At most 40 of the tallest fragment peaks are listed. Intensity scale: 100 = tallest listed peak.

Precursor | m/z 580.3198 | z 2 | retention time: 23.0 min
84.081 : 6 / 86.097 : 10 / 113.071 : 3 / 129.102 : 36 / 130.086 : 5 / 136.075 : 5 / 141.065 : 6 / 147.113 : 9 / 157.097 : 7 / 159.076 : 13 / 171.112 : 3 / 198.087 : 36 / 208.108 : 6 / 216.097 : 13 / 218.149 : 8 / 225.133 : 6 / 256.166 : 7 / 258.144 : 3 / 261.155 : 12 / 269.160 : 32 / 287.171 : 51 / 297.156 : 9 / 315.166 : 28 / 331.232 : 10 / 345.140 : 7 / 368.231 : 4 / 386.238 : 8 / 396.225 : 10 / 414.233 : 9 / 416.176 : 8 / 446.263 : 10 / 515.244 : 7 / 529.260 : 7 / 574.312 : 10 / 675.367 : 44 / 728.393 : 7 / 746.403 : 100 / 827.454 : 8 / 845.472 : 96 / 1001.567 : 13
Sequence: GTGVVATQDIAK
Probability: 99%
Elemental formula: C49H86N14O18
Monoisotopic mass: 1158.6245 Da
Error: +0.5 ppm
Explained intensity: 88%
Bonds covered: 10 of 11
From protein: SET domain-containing protein (SMACR_08199, A0A8S8ZP03)
Protein positions: 19-30
Protein's organism: Sordaria macrospora
Residues whose order the peaks leave open: G1-T2
Matched peaks: 84.081 -> imm K-NH3, 86.097 -> imm L/I, 129.102 -> y(1)-H2O, 130.086 -> y(1)-NH3, 141.065 -> b(2)-H2O, 147.113 -> y(1), 157.097 -> int. GV, 159.076 -> b(2), 171.112 -> int. VA, 198.087 -> b(3)-H2O, 216.097 -> b(3), 218.149 -> y(2), 256.166 -> int. GVV, 258.144 -> int. TGV, 287.171 -> a(4), 297.156 -> b(4)-H2O, 315.166 -> b(4), 331.232 -> y(3), 345.140 -> int. TQD, 386.238 -> a(5), 396.225 -> b(5)-H2O, 414.233 -> b(5), 416.176 -> int. ATQD, 446.263 -> y(4), 574.312 -> y(5), 675.367 -> y(6), 728.393 -> y(7)-H2O, 746.403 -> y(7), 827.454 -> y(8)-H2O, 845.472 -> y(8), 1001.567 -> y(10)

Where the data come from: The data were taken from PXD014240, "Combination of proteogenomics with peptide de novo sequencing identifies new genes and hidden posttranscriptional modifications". In terms of species, the sample is from Sordaria macrospora. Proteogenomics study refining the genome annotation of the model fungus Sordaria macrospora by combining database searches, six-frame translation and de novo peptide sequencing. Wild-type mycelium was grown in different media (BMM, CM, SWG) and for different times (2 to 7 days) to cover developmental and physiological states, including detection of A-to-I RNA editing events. Experimental condition: strain: R19027 (wild type); genotype: wild type; genome: PRJNA391581; material: mycelium; time: 7 days; medium: BMM liquid medium; method: trypsin digestion, pH 8. Proteolysis: trypsin.